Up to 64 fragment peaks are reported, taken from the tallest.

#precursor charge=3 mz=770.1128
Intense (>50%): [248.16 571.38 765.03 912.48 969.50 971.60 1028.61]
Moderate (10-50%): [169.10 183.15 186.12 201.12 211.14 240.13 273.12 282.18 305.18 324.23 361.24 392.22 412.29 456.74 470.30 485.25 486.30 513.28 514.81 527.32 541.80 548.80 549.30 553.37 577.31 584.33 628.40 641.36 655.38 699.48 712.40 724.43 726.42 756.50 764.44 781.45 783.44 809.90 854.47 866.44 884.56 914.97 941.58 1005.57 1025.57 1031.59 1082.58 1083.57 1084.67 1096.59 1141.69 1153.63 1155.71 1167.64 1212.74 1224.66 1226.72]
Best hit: K(+57.02)LLDNAAADLAAISGQKPLITK
Confidence: moderate
Other contenders: (+57.02)-KLLDNAAADLAAISGQKPLITK (very low)
The peaks do not settle the modification site.
Measured neutral mass: 2307.317 Da
Fragment assignments for the leading candidate: 969.50 -> b9, 571.38 -> y5, 971.60 -> y9, 248.16 -> y2, 712.40 -> b6, 884.56 -> y8, 211.14 -> PL internal, 1155.71 -> y11, 764.44 -> prec-NH3³⁺, 485.25 -> b9²⁺, 1084.67 -> y10, 577.31 -> b11²⁺, 541.80 -> b10²⁺, 1224.66 -> b12, 783.44 -> b7, 324.23 -> PLI internal, 527.32 -> b4, 641.36 -> b5, 282.18 -> b2-NH3, 183.15 -> PL-CO internal, 361.24 -> y3, 1153.63 -> b11, 699.48 -> y6, 201.12 -> IS internal, 1005.57 -> y20²⁺, 273.12 -> SGQ internal, 392.22 -> b7²⁺, 412.29 -> b3, 486.30 -> y9²⁺, 1082.58 -> b10, 854.47 -> b8, 553.37 -> y5-H2O

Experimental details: Experimental condition: method: data-dependent acquisition. Digestion was done with trypsin. Fragmentation type: HCD.